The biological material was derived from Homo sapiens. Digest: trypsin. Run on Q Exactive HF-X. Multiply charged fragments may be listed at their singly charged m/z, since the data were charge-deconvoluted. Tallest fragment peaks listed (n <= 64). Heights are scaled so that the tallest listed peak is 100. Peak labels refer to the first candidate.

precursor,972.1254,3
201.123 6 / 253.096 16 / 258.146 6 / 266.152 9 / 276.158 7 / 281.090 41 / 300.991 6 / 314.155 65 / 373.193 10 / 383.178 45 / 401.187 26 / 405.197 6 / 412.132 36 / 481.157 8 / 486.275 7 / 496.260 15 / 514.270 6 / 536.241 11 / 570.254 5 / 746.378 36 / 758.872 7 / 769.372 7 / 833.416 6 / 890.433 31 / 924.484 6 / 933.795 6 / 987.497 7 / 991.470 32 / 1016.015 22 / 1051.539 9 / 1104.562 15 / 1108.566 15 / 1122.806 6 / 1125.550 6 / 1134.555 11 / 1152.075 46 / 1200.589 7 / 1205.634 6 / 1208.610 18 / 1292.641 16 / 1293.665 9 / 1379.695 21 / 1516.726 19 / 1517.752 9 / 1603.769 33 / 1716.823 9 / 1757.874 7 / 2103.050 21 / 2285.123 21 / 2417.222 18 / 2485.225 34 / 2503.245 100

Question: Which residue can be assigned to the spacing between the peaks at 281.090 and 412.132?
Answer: Difference 131.042, in line with methionine (M) (residue mass 131.040).

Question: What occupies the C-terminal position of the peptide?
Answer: Lysine, written K.

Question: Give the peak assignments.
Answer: 276.158: y2, 405.197: y3, 536.241: y4, 746.378: y6, 833.416: y7, 890.433: y8, 991.470: y9, 1104.562: y10, 1292.641: y12, 1379.695: y13, 1516.726: y14, 758.872: y14++, 1603.769: y15, 1716.823: y16, 987.497: y19++, 1016.015: y20++, 1051.539: y21++, 1108.566: y22++, 1152.075: y23++, 1208.610: y24++, 2503.245: y25, 281.090: b2, 412.132: b3, 258.146: y2-H2O, 2285.123: y23-H2O, 2485.225: y25-H2O, 314.155: b3-H3PO4, 401.187: b4-H3PO4, 481.157: b4-H2O, 514.270: b5-H3PO4, 253.096: a2, 201.123: internal SI

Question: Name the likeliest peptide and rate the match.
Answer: S(+79.97)LMSISNAGSGLLSHSSTLTGSPIMEEK
P(correct): 0.98
Next best: none

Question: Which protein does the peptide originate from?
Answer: Angiomotin (AMOT, Q4VCS5), residues 787 to 814.

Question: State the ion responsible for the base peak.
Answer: At m/z 2503.245: y25, corresponding to the last 25 residues (SISNAGSGLLSHSSTLTGSPIMEEK), charge 1+.

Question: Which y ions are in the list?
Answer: y2, y3, y4, y6, y7, y8, y9, y10, y12, y13, y14, y15, y16, y19, y20, y21, y22, y23, y24 and y25.

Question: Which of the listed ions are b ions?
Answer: b2 and b3.